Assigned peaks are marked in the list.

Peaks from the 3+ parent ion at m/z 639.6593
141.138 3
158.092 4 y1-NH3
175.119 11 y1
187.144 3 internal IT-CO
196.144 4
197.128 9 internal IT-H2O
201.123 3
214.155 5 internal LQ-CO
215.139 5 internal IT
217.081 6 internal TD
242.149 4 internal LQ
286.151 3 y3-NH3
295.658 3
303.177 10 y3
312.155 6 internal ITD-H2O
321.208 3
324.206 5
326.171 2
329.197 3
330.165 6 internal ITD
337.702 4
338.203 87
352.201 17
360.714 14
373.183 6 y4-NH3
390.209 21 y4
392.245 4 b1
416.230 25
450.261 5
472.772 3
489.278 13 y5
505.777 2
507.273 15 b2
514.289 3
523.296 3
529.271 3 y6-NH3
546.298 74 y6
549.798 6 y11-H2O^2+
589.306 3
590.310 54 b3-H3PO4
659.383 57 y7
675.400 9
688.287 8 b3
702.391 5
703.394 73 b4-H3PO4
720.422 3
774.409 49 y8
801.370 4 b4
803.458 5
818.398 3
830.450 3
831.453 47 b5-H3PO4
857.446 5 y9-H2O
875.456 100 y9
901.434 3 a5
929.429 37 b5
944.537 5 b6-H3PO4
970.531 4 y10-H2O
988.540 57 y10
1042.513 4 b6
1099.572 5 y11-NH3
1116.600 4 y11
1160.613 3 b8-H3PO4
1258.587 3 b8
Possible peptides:
- [+304.2071]-SDT[+79.9663]LQITDLGVSGAR: high, 99%
Formula: C71[13C]7H135N20[15N]2O31P
Theoretical neutral mass: 1915.9577 Da
Error: -0.8 ppm
Matched intensity: 77%
Bonds covered: 13 of 14
Protein match: Microtubule-associated protein 2 (MAP2, P11137)
Position in protein: 1252-1266
Protein's organism: Homo sapiens
Neutral mass: 1915.956 Da

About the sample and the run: Origin (species): Homo sapiens. Conditions of this sample: run type: fraction series; extract: Fe-NTA phosphopeptide enrichment; fraction: 23. Peptides were produced with trypsin as the protease. Setup: Orbitrap Ascend, HCD.